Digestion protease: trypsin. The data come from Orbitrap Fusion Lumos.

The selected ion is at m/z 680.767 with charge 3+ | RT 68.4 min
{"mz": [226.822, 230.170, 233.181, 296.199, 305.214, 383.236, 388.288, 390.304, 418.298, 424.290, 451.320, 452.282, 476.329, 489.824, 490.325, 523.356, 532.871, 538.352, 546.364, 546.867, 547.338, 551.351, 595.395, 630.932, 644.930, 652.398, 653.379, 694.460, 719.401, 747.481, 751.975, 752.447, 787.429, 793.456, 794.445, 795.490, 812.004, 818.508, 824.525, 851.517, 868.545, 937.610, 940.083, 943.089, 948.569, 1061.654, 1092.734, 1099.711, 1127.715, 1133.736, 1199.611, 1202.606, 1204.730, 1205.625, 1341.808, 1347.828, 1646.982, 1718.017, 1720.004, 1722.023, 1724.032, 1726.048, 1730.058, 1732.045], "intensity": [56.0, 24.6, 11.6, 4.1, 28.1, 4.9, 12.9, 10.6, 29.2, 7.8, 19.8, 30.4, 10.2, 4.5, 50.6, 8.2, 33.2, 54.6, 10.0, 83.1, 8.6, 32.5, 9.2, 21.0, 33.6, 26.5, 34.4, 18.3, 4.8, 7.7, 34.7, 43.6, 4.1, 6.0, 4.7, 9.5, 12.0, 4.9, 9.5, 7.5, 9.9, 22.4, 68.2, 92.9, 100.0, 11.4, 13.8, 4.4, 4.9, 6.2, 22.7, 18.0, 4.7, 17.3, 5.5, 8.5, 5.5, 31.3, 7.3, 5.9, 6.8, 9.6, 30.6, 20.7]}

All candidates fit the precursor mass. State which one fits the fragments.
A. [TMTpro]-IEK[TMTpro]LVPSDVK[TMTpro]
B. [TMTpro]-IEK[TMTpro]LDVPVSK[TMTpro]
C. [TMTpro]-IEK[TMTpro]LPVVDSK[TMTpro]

The answer is C. Ion matches (b and y): 13 for A, 13 for B and 19 for C.

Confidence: firm, 99%
Annotation:
  948.57 y6
  546.87 b4(2+)
  538.35 y2
  490.33 b3(2+)
  752.45 y4
  751.98 b8(2+)
  653.38 y3
  644.93 b6(2+)
  418.30 b1
  305.21 tag ion
  451.32 y1
  694.46 b7(2+)
  1092.73 b4
  812.00 y9(2+)
  1061.65 y7
  390.30 a1
  795.49 b9(2+)
  595.40 b5(2+)
  547.34 b2
  747.48 y8(2+)
  851.52 y5
  296.20 int. PVV